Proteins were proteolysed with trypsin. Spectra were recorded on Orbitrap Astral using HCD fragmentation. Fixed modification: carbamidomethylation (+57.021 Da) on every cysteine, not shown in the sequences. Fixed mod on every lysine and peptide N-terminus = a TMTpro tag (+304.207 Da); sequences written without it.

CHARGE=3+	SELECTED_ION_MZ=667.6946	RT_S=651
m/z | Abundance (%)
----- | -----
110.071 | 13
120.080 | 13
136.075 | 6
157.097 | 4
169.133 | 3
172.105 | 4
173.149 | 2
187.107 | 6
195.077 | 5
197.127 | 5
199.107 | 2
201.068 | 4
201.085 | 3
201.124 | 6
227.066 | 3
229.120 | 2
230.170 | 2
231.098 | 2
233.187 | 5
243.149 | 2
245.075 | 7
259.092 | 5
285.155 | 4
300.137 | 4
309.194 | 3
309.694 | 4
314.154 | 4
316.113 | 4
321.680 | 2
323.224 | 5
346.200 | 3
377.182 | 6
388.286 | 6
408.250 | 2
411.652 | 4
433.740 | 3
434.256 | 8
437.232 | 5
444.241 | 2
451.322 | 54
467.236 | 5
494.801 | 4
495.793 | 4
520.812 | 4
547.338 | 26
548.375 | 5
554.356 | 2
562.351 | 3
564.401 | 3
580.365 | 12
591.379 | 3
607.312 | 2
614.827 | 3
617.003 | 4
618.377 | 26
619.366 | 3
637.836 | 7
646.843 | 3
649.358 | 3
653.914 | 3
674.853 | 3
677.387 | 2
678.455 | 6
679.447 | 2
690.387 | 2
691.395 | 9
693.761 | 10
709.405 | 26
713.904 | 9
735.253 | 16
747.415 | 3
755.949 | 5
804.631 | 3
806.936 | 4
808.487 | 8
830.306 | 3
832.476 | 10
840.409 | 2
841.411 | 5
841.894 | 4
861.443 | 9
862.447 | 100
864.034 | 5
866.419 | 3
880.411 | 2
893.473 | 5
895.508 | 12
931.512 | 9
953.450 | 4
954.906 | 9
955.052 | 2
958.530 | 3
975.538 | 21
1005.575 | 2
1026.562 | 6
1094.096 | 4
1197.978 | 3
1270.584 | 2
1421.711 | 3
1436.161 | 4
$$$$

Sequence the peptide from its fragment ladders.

The precursor ion (m/z 667.6946, charge 3+) has a neutral mass of 2000.062 Da.

y ladder, read from the C-terminal end, beginning with water plus a proton (19.018):
y1 451.322: +432.304 = K(+304.21)
y2 580.365: +129.043 = E
y3 709.405: +129.040 = E
y4 808.487: +99.082 = V
y5 895.508: +87.021 = S
y6 1026.562: +131.054 = M
MH+ minus the last y ion: 974.51 = residues not identified by this step

b-ion ladder, read starting at the N-terminus, from a single proton (1.007):
b1 434.256: +433.249 = E with the terminal +304.21
b2 547.338: +113.082 = L/I
b3 618.377: +71.039 = A
b4 747.415: +129.038 = E
b5 862.447: +115.032 = D
b6 975.538: +113.091 = L/I
b(n) 1421.711: +446.173 = residues not identified by this step
Beyond the last b ion, up to the whole peptide (MH+, less water): 561.35 = maybe E + K(+304.21); order not shown

With a calculated mass of 2000.063 Da, ELAEDIMSVEEK is the matched peptide. Telling L from I takes more than these masses.

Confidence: near certain, 99%
Fragment assignments: 862.447 (b5); 451.322 (y1); 709.405 (y3); 618.377 (b3); 547.338 (b2); 975.538 (b6); 895.508 (y5); 580.365 (y2); 691.395 (y3-H2O); 808.487 (y4); 434.256 (b1); 245.075 (int(ED)); 1026.562 (y6); 201.124 (int(DI-CO)); 187.107 (int(SV)); 259.092 (int(EE)); 316.113 (int(AED)); 346.200 (y3-H2O^2+); 562.351 (y2-H2O); 227.066 (int(ED-H2O)); 201.085 (int(AE)); 747.415 (b4); 1421.711 (b10); 229.120 (int(DI)); 231.098 (int(EE-CO))